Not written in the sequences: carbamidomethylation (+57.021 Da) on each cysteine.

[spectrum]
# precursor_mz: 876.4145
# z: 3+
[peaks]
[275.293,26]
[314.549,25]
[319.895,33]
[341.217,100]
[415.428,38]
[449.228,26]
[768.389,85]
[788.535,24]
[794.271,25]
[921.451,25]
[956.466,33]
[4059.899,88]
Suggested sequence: KPTTPEASTPSEASSEASTPSENPPK
Confidence: 60%
Neutral mass: 2626.222 Da
Assignments: {"341.217": "y3", "768.389": "y7", "956.466": "y9"}

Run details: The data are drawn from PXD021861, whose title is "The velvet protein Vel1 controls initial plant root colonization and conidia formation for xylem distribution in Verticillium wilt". The sample originates from Verticillium dahliae JR2. The sample: strain: JR2; material: mycelium; medium: potato dextrose medium; time: 72 h growth; extract: GFP-Trap affinity pull-down. Protease used: trypsin. Measurements were performed with Q Exactive HF as the instrument. Processing: isotope clusters collapsed and converted to charge 1; other peaks left as measured.